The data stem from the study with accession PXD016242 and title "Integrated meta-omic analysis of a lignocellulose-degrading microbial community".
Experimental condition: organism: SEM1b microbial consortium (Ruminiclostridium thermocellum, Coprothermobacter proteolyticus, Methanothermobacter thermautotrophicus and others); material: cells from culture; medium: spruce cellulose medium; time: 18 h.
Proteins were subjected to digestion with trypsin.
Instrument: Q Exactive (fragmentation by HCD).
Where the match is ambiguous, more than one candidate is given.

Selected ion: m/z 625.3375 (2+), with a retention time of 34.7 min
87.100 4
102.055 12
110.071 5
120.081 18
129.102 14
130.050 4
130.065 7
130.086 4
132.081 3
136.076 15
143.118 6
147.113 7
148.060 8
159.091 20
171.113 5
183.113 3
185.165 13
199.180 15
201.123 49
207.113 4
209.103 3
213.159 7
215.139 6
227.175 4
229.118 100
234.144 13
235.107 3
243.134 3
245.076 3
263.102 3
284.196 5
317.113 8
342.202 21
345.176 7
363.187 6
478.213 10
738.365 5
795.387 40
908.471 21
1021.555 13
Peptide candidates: {"VEIIGLFDESK": 0.99}
Modifications: none
Molecular formula: C57H92N12O19
Calculated monoisotopic mass: 1248.6602 Da
Precursor error: +0.2 ppm
Explained intensity: 79%
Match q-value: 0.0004
From protein: Uncharacterized protein (Cst_c09380, L7VN86)
Species: Thermoclostridium stercorarium
Stretches of unproven order: V1-E2, L6-F7
Fragment assignments: 102.055 immonium E, 120.081 immonium F, 129.102 y(1)-H2O+, 130.086 y(1)-NH3+, 143.118 internal-IG-CO, 147.113 y(1)+, 171.113 internal-IG, 199.180 internal-II-CO, 201.123 a(2)+, 215.139 internal-EI-CO, 227.175 internal-II, 229.118 b(2)+, 234.144 y(2)+, 235.107 internal-FD-CO, 243.134 internal-EI, 245.076 internal-DE, 263.102 internal-FD, 284.196 internal-IIG, 342.202 b(3)+, 345.176 y(3)-H2O+, 363.187 y(3)+, 478.213 y(4)+, 738.365 y(6)+, 795.387 y(7)+, 908.471 y(8)+, 1021.555 y(9)+